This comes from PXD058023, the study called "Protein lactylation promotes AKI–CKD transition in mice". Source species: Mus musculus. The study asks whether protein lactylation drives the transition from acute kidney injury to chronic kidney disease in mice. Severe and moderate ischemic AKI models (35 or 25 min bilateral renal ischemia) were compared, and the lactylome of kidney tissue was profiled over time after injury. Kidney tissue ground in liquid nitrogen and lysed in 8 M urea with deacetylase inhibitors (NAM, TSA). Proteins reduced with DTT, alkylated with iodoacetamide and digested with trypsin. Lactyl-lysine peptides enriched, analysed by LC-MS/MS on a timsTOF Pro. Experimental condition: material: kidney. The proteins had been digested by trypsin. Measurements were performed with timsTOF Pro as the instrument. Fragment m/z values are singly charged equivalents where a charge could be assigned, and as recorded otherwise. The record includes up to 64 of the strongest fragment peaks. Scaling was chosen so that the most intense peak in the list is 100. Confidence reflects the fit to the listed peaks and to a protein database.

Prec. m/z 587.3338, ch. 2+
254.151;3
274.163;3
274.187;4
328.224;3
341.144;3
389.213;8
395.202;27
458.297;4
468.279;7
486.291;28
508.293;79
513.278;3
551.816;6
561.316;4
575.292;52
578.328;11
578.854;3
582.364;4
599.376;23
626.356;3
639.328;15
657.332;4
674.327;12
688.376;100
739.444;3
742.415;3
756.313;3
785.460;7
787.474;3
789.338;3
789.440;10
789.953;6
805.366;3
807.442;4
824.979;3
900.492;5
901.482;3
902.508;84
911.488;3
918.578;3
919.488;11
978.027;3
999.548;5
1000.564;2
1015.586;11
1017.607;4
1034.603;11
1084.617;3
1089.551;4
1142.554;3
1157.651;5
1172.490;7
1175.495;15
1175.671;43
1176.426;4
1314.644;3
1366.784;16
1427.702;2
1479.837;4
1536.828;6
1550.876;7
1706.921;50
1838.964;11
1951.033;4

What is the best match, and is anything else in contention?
{"ASIK[hydroxyisobutyryl]LWDVR": "90%"}

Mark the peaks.
y5+ at 688.376, y6+ at 902.508, y4+ at 575.292, b4+ at 486.291, b5+ at 599.376, parent-H2O++ at 578.328, y7+ at 1015.586, y3+ at 389.213, b6+ at 785.460, b4-H2O+ at 468.279, y8++ at 551.816, b8+ at 999.548, a4+ at 458.297, y2+ at 274.187, b3-H2O+ at 254.151, y8-H2O+ at 1084.617, IK[hydroxyisobutyryl] internal at 328.224

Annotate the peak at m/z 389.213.
The m/z 389.213 peak is y3+, meaning the last 3 residues (DVR), charge 1+.

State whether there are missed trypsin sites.
No, none.

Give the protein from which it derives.
Guanine nucleotide-binding protein G(I)/G(S)/G(T) subunit beta-2 (Gnb2, P62880), residues 206 to 214.

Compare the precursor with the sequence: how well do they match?
That is an error of -2.0 ppm, since the calculated m/z is 587.3350.